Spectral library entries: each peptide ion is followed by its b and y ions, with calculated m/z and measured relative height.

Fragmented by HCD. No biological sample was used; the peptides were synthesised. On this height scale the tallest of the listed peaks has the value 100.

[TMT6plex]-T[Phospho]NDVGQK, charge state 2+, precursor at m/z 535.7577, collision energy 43
147.113 | 78 "y1"
332.193 | 36 "y3"
431.261 | 40 "y4"
640.254 | 100 "b3"
796.344 | 22 "b5"

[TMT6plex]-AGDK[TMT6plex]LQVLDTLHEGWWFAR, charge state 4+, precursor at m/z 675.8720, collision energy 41
120.081 | 8 "F immonium"
175.119 | 20 "y1"
246.156 | 4 "y2"
301.207 | 5 "b1"
358.229 | 2 "b2"
393.224 | 6 "y3"
415.760 | 19 "b4²⁺"
472.302 | 23 "b5²⁺"
473.256 | 18 "b3"
536.332 | 82 "b6²⁺"
544.757 | 10 "y8²⁺"
579.304 | 13 "y4"
585.866 | 44 "b7²⁺"
627.028 | 3 "b13³⁺"
642.408 | 18 "b8²⁺"
646.035 | 4 "b14³⁺"
699.922 | 100 "b9²⁺"
750.445 | 32 "b10²⁺"
765.383 | 7 "y5"
806.987 | 5 "b11²⁺"
822.405 | 46 "y6"
943.598 | 2 "b5"
951.447 | 32 "y7"
1071.656 | 2 "b6"
1088.506 | 14 "y8"
1201.590 | 2 "y9"
1417.665 | 2 "y11"

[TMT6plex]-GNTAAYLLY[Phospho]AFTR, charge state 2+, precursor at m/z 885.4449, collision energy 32
175.119 | 100 "y1"
276.167 | 31 "y2"
287.192 | 25 "b1"
401.235 | 45 "b2"
423.235 | 21 "y3"
494.272 | 16 "y4"
502.282 | 35 "b3"
573.319 | 71 "b4"
644.357 | 75 "b5"
737.302 | 29 "y5"
807.420 | 98 "b6"
850.386 | 30 "y6"
920.504 | 81 "b7"
963.470 | 43 "y7"
1033.588 | 44 "b8"
1126.533 | 35 "y8"
1197.570 | 53 "y9"
1268.608 | 33 "y10"
1276.618 | 22 "b9"
1347.655 | 23 "b10"
1369.655 | 27 "y11"
1494.723 | 15 "b11"
1595.771 | 22 "b12"

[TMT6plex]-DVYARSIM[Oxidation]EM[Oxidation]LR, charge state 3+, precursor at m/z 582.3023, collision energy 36
175.119 | 100 "y1"
288.203 | 18 "y2"
345.197 | 53 "b1"
417.737 | 53 "b5²⁺"
435.238 | 12 "y3"
444.266 | 53 "b2"
461.253 | 12 "b6²⁺"
517.795 | 24 "b7²⁺"
564.281 | 12 "y4"
591.313 | 18 "b8²⁺"
607.329 | 65 "b3"
655.834 | 35 "b9²⁺"
678.366 | 35 "b4"
711.316 | 6 "y5"
729.352 | 12 "b10²⁺"

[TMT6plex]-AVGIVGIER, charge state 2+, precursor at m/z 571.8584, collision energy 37
175.119 | 100 "y1"
301.207 | 54 "b1"
304.162 | 6 "y2"
400.276 | 25 "b2"
417.246 | 4 "y3"
457.297 | 35 "b3"
474.267 | 11 "y4"
570.381 | 75 "b4"
573.336 | 11 "y5"
669.450 | 34 "b5"
686.420 | 5 "y6"
726.471 | 94 "b6"
743.441 | 38 "y7"
839.555 | 21 "b7"
842.509 | 37 "y8"
968.598 | 23 "b8"

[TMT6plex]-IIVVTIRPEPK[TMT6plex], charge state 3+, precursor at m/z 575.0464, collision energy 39
237.168 | 4 "y2²⁺"
343.254 | 44 "b1"
350.216 | 5 "y4²⁺"
376.276 | 11 "y1"
428.266 | 4 "y5²⁺"
456.338 | 29 "b2"
473.328 | 100 "y2"
484.808 | 5 "y6²⁺"
512.858 | 35 "b7²⁺"
535.332 | 3 "y7²⁺"
555.407 | 39 "b3"
561.384 | 3 "b8²⁺"
584.866 | 9 "y8²⁺"
602.371 | 5 "y3"
625.905 | 28 "b9²⁺"
634.400 | 18 "y9²⁺"
654.475 | 27 "b4"
674.432 | 1 "b10²⁺"
690.942 | 52 "y10²⁺"
699.424 | 51 "y4"
755.523 | 22 "b5"
868.607 | 3 "b6"
968.609 | 2 "y6"
1024.708 | 1 "b7"
1069.657 | 4 "y7"
1168.725 | 3 "y8"
1267.794 | 2 "y9"

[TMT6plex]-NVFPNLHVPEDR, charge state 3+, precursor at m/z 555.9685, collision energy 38
175.119 | 44 "y1"
258.624 | 1 "y4²⁺"
290.146 | 36 "y2"
344.213 | 21 "b1"
376.688 | 6 "y6²⁺"
419.188 | 2 "y3"
433.230 | 1 "y7²⁺"
443.282 | 58 "b2"
516.241 | 100 "y4"
526.298 | 8 "b7²⁺"
538.778 | 2 "y9²⁺"
575.832 | 1 "b8²⁺"
590.350 | 67 "b3"
615.310 | 35 "y5"
687.403 | 1 "b4"
752.369 | 19 "y6"
801.446 | 38 "b5"
865.453 | 3 "y7"
914.530 | 24 "b6"
979.496 | 2 "y8"
1076.548 | 3 "y9"

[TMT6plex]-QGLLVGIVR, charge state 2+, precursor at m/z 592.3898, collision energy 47
175.119 | 100 "y1"
274.187 | 13 "y2"
358.229 | 28 "b1"
387.271 | 5 "y3"
415.250 | 40 "b2"
444.293 | 14 "y4"
528.334 | 81 "b3"
543.361 | 9 "y5"
641.418 | 70 "b4"
656.445 | 7 "y6"
740.487 | 20 "b5"
769.529 | 3 "y7"
797.508 | 43 "b6"
826.551 | 14 "y8"
910.592 | 4 "b7"